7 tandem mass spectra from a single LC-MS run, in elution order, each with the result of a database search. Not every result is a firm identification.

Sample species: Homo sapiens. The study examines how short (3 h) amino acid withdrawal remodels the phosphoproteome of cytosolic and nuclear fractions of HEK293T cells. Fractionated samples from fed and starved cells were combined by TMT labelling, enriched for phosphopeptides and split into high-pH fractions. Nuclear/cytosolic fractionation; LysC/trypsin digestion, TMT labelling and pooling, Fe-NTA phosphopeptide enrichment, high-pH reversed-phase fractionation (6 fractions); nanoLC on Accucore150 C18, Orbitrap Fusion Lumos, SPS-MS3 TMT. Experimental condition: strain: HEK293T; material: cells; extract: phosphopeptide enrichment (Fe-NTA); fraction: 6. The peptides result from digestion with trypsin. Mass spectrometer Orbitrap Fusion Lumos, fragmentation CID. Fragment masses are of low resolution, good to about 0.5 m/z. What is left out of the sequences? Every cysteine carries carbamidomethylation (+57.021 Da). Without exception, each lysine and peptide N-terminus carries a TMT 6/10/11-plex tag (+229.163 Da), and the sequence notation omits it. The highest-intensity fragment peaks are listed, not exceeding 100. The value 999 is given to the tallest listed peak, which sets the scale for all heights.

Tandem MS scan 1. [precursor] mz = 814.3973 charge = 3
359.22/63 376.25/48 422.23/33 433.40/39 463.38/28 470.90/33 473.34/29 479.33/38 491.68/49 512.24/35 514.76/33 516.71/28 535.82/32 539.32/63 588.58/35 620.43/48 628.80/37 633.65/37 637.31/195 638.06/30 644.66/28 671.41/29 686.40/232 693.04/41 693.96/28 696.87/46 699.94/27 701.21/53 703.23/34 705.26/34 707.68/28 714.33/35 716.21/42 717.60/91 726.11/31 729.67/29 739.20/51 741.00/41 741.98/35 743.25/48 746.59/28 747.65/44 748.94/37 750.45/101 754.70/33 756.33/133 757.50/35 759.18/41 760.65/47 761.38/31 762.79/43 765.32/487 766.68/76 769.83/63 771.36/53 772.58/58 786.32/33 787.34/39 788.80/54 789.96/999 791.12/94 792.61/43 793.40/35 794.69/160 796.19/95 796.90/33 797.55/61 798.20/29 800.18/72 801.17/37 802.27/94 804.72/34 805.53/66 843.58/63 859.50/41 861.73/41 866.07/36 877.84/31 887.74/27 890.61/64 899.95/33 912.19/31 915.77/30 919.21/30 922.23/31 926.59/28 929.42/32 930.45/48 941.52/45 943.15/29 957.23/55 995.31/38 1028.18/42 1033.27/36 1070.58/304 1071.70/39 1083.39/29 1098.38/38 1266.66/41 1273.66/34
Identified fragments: 620.43 y(3); 717.60 y(4); 941.52 y(6); 686.40 y(10)^2+; 772.58 b(5); 1070.58 b(8); 1266.66 b(10); 843.58 y(6)-98; 637.31 y(10)-98^2+ or y(9)^2+; 1071.70 b(8) isotope
Proposed sequence: PSDNEQGLPVFSGS(+79.97)PPM(+15.99)K, probability 0.80; or PSDNEQGLPVFS(+79.97)GSPPM(+15.99)K, probability 0.15
The fragments leave the site open.

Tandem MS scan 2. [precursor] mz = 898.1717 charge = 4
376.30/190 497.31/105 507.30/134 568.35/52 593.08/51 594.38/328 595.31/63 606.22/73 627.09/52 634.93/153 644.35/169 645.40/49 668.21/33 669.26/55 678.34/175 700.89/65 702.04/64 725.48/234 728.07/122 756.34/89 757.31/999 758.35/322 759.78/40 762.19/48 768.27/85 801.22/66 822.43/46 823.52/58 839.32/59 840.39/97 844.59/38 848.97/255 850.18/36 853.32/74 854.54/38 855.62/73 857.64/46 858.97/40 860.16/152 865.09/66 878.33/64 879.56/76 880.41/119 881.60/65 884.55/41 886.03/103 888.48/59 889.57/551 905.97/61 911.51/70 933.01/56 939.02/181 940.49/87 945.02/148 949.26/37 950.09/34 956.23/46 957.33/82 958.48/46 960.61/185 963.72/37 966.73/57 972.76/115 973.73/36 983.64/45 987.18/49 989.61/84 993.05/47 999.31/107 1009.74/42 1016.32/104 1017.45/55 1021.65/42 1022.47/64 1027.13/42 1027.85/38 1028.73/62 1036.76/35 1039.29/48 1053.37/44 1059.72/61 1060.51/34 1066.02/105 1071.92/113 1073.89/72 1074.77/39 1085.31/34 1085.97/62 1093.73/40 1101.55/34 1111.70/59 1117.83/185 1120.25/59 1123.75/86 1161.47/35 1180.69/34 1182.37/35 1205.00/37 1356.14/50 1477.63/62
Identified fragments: 376.30 y(1); 507.30 y(2); 594.38 y(3); 725.48 y(4); 940.49 y(6); 634.93 y(10)^2+; 728.07 y(12)^2+; 889.57 y(15)^2+; 972.76 y(16)^2+; 1016.32 y(17)^2+; 1117.83 y(19)^2+; 644.35 b(4); 757.31 b(5); 1180.69 b(9); 880.41 y(15)-18^2+; 1111.70 b(20)-98^2+; 678.34 y(11)^2+ or b(11)^2+; 595.31 y(3) isotope; 645.40 b(4) isotope; 758.35 b(5) isotope
Proposed sequence: DSLVLPPTQSSSDSS(+79.97)PPEVSGPSSSQMSMK at M+2, probability 0.60; or DSLVLPPTQS(+79.97)SSDSSPPEVSGPSSSQMSMK at M+2, probability 0.10; or DSLVLPPTQSSSDS(+79.97)SPPEVSGPSSSQMSMK at M+2, probability 0.05; or DSLVLPPTQSS(+79.97)SDSSPPEVSGPSSSQMSMK at M+2, probability 0.05
The fragments leave the site open.

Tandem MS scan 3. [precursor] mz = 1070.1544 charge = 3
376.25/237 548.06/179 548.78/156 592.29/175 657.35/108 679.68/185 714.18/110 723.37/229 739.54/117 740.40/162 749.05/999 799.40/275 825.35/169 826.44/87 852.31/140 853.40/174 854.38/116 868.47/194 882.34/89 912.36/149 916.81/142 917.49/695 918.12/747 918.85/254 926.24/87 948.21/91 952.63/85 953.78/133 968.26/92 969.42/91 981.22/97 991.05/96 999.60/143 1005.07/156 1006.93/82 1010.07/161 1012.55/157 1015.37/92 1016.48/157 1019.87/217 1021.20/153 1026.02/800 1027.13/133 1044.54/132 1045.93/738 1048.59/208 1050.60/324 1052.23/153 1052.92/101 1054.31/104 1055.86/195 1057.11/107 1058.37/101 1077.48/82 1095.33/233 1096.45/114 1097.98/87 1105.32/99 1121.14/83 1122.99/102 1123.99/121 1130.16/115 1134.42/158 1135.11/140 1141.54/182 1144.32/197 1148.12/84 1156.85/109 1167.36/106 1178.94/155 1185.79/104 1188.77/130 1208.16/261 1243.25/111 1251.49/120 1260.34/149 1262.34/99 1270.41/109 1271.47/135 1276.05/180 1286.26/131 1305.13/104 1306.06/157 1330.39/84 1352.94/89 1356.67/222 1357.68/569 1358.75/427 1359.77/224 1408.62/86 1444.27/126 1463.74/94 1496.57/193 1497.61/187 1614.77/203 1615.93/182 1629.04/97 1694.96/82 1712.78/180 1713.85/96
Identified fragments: 376.25 y(1); 592.29 y(3); 723.37 y(4); 852.31 y(5); 1141.54 y(7); 1496.57 y(10); 749.05 y(10)^2+; 926.24 y(13)^2+; 1135.11 y(17)^2+; 1306.06 y(21)^2+; 853.40 b(7); 1357.68 b(12); 679.68 b(12)^2+; 1712.78 b(15); 917.49 y(13)-18^2+; 1614.77 b(15)-98; 1130.16 b(20)-98^2+; 1260.34 b(22)-98^2+; 1178.94 b(20)^2+ or y(18)^2+; 1270.41 y(8) or y(20)^2+; 854.38 b(7) isotope; 1358.75 b(12) isotope; 1497.61 y(10) isotope; 1615.93 b(15)-98 isotope; 1713.85 b(15) isotope
Proposed sequence: LAALALASSENSS(+79.97)STPEECEEMSEK, probability 0.35; or LAALALASSENSSS(+79.97)TPEECEEMSEK, probability 0.20; or LAALALASSENS(+79.97)SSTPEECEEMSEK, probability 0.20; or LAALALASSENSSST(+79.97)PEECEEMSEK, probability 0.10
The fragments leave the site open.

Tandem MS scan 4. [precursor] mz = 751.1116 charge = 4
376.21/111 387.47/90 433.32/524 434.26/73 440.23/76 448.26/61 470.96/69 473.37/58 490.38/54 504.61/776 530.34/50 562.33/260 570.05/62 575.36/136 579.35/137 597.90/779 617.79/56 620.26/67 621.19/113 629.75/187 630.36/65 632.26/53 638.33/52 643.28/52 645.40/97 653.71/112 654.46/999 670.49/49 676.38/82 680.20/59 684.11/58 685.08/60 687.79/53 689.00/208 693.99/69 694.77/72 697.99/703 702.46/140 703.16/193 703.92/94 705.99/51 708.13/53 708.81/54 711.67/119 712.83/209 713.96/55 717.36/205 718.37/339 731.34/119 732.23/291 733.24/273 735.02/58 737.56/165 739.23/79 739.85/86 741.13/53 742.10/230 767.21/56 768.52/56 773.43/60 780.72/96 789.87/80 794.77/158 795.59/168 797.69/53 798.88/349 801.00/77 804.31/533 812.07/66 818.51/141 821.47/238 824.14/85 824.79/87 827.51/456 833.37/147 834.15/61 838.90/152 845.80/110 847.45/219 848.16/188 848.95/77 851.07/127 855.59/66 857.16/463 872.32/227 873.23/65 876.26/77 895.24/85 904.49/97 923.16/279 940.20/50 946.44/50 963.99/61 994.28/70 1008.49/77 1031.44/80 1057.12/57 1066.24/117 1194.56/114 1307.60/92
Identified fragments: 376.21 y(1); 433.32 y(2); 504.61 y(3); 575.36 y(4); 676.38 y(5); 773.43 y(6); 387.47 y(6)^2+; 579.35 y(9)^2+; 629.75 y(10)^2+; 804.31 y(13)^2+; 848.16 y(14)^2+; 904.49 y(15)^2+; 440.23 b(2); 1008.49 b(8); 1194.56 b(10); 597.90 b(10)^2+; 697.99 b(12)^2+; 798.88 b(14)^2+; 872.32 b(15)^2+; 923.16 b(16)^2+; 1031.44 b(18)^2+; 530.34 y(9)-98^2+; 855.59 y(15)-98^2+; 689.00 b(12)-18^2+; 1066.24 b(19)-98^2+; 654.46 y(11)-98^2+ or b(11)^2+; 1307.60 b(11) or y(11)-98; 434.26 y(2) isotope
Proposed sequence: PIGPDDAIDALSSDFTCGS(+79.97)PTAAGK, probability 0.98
Matched intensity: 47%

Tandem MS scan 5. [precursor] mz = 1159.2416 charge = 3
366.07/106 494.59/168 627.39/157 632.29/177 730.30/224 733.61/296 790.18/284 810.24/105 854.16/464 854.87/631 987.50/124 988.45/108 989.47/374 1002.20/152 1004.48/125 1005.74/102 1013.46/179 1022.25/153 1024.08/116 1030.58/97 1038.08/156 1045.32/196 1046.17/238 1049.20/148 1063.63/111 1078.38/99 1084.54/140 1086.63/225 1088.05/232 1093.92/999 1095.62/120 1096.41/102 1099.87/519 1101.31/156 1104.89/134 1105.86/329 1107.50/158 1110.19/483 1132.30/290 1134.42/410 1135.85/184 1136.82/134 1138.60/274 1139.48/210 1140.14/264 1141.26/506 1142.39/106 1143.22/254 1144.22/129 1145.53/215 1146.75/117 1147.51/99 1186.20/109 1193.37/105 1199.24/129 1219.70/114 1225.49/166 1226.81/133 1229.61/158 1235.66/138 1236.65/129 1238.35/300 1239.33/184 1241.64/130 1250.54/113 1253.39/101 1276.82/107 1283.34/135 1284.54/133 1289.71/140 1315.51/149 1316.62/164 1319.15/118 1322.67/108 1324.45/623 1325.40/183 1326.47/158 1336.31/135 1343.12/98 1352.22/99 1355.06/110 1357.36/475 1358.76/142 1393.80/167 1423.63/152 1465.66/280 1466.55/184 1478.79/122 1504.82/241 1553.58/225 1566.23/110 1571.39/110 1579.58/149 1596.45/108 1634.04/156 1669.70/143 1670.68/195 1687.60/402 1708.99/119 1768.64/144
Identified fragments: 730.30 y(6); 1141.26 y(9); 1238.35 y(10); 1670.68 y(14); 1063.63 y(25)^3+; 987.50 b(5); 627.39 b(7)^2+; 1465.66 b(9); 854.87 b(11)^2+; 989.47 b(14)^2+; 1289.71 b(19)^2+; 632.29 y(6)-98; 1110.19 b(16)-18^2+; 1324.45 b(20)-98^2+; 1142.39 y(9) isotope; 1239.33 y(10) isotope; 1466.55 b(9) isotope
Proposed sequence: GIKDDEHIVLEPGDLFPPFS(+79.97)PPPS(+79.97)PR at M+1, probability 0.99
Matched intensity: 24%

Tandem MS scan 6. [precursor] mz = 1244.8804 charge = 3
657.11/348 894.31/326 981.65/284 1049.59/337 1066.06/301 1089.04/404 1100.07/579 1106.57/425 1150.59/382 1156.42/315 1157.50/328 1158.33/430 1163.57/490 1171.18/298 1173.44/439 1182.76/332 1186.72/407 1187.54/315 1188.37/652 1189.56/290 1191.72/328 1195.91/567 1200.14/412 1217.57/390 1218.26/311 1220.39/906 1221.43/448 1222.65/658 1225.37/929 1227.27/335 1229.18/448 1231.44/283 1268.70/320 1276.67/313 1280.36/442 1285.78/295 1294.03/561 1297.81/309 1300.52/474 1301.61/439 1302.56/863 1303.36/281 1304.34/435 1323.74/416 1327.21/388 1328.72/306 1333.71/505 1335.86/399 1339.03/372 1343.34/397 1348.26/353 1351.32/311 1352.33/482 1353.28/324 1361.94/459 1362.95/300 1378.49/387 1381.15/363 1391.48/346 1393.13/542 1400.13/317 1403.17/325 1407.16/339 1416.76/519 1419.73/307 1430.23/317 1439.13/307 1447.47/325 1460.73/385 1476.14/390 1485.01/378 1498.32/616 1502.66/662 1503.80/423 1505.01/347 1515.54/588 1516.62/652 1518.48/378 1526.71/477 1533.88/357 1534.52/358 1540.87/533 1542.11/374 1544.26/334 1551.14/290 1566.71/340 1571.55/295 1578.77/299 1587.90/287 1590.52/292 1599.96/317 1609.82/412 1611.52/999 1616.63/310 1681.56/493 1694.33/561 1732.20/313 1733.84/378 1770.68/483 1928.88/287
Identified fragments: 894.31 y(7); 1502.66 y(12); 1049.59 y(17)^2+; 1100.07 y(18)^2+; 1156.42 y(19)^2+; 1200.14 y(20)^2+; 1300.52 y(22)^2+; 1066.06 b(16)^2+; 1419.73 b(22)^2+; 1503.80 y(12) isotope
Proposed sequence: YEEGES(+79.97)EAESITSFM(+15.99)DVSNPFYQLYDTVR at M+1, probability 0.75

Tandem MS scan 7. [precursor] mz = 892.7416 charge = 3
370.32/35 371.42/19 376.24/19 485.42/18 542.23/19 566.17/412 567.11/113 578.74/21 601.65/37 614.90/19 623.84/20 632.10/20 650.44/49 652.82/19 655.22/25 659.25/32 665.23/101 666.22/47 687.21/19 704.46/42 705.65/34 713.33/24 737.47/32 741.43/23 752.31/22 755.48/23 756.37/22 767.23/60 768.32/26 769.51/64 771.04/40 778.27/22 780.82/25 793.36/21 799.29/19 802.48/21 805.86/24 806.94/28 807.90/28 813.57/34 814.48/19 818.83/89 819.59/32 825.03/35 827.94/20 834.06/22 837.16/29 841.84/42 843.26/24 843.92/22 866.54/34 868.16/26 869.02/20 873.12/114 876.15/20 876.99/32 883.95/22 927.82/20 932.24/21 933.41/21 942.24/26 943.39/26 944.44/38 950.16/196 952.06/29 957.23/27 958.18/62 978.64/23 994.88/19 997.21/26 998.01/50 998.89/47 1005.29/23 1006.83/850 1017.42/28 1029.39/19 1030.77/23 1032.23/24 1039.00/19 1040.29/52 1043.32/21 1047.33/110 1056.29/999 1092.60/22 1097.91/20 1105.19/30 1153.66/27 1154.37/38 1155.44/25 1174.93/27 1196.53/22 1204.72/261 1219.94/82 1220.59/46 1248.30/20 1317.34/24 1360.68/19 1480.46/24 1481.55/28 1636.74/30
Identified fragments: 566.17 y(5); 665.23 y(6); 778.27 y(7); 1040.29 y(9); 1196.53 y(11); 767.23 b(5); 1317.34 b(10); 1480.46 b(11); 1636.74 b(13); 818.83 b(13)^2+; 950.16 b(15)^2+; 1056.29 b(17)^2+; 1219.94 b(20)^2+; 933.41 b(7)-98; 1006.83 b(16)^2+ or b(17)-98^2+; 567.11 y(5) isotope; 666.22 y(6) isotope; 768.32 b(5) isotope
Proposed sequence: GSETYS(+79.97)PNTAYGVDFLVPVMGY, probability 0.65; or GSETY(+79.97)SPNTAYGVDFLVPVMGY, probability 0.15; or GSETYSPNT(+79.97)AYGVDFLVPVMGY, probability 0.05
The fragments leave the site open.